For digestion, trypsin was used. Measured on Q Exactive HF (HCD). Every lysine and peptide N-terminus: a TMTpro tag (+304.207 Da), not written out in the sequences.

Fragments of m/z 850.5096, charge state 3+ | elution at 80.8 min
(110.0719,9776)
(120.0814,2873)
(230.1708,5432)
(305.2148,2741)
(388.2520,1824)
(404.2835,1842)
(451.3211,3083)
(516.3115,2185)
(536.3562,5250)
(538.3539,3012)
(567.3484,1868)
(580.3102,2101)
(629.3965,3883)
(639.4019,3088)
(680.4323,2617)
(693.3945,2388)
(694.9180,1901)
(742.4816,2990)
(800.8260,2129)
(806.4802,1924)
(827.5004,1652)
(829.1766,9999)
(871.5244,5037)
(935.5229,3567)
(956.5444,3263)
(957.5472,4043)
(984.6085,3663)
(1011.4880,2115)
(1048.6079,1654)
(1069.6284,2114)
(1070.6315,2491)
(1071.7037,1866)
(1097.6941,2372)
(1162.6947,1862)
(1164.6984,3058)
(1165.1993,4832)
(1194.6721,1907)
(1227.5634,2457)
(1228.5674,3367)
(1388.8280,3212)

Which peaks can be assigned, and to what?
y1 +K (451.32) | y2 +S (538.35) | y3 +T (639.40) | y4 +K (1071.70) | y4²⁺ (536.36) | y7 +TTD (1388.83) | y7²⁺ (694.92) | b2 +M[+15.9949]Q (580.31) | b3 +L (693.39) | b4 +L (806.48) | b5 +E (935.52) | b6 +I (1048.61) | b2-CH4SO (516.31) | b3-CH4SO (629.40) | b4-CH4SO (742.48) | b5-CH4SO (871.52) | b6-CH4SO (984.61) | b7-CH4SO (1097.69) | prec-CH4SO³⁺ (829.18) | whole tag (305.21)

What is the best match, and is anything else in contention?
M[+15.9949]QLLEIITTDKTSK (99%)

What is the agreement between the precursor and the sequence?
+4.0 ppm, based on a calculated m/z of 850.5062.

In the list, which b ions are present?
b2, b3, b4, b5 and b6.

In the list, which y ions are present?
y1, y2, y3, y4 and y7.

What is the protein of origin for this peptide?
Trifunctional enzyme subunit alpha, mitochondrial (Hadha, Q8BMS1), residues 506 to 519.